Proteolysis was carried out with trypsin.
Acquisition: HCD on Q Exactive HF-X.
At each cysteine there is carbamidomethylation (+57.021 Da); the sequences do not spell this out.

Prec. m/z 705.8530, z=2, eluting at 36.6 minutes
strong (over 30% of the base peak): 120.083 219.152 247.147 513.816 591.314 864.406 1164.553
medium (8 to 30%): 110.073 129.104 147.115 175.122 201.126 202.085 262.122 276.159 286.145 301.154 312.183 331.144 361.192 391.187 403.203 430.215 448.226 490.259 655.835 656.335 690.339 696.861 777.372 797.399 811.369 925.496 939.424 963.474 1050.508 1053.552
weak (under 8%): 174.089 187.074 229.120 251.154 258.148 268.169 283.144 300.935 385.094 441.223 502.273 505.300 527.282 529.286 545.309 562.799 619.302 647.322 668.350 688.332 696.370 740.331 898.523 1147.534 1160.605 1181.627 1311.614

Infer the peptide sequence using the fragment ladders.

The neutral mass calculated from the precursor m/z 705.8530 and charge 2+ is 1409.691 Da.

y series, read from the C-terminus, beginning at water plus a proton (19.018):
y1 147.115: +128.097 = K
y2 276.159: +129.044 = E
y3 391.187: +115.028 = D
y4 490.259: +99.072 = V
y5 619.302: +129.043 = E
y6 690.339: +71.037 = A
y7 777.372: +87.033 = S
y8 864.406: +87.034 = S
y9 963.474: +99.068 = V
y10 1050.508: +87.034 = S
y11 1164.553: +114.045 = N
y12 1311.614: +147.061 = F
Last y -> MH+ (whole peptide): 99.08 = V

b-ion series, N-terminus onward, starting at 1.007 (a proton):
b2 247.147: +246.140 = perhaps F + V (order unknown)
b3 361.192: +114.045 = N
b4 448.226: +87.034 = S

The spectrum matches VFNSVSSAEVDEK, whose calculated mass is 1409.667 Da.

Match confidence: high, 99%
Explained peaks:
147.115	y1
276.159	y2
391.187	y3
490.259	y4
619.302	y5
690.339	y6
777.372	y7
864.406	y8
963.474	y9
1050.508	y10
1164.553	y11
1311.614	y12
247.147	b2
361.192	b3
448.226	b4
129.104	y1-H2O
258.148	y2-H2O
1147.534	y11-NH3
430.215	b4-H2O
529.286	b5-H2O
219.152	a2
174.089	int NS-CO
201.126	int EV-CO
202.085	int NS
229.120	int EV
262.122	int FN
283.144	int NSV-H2O
301.154	int NSV
120.083	imm F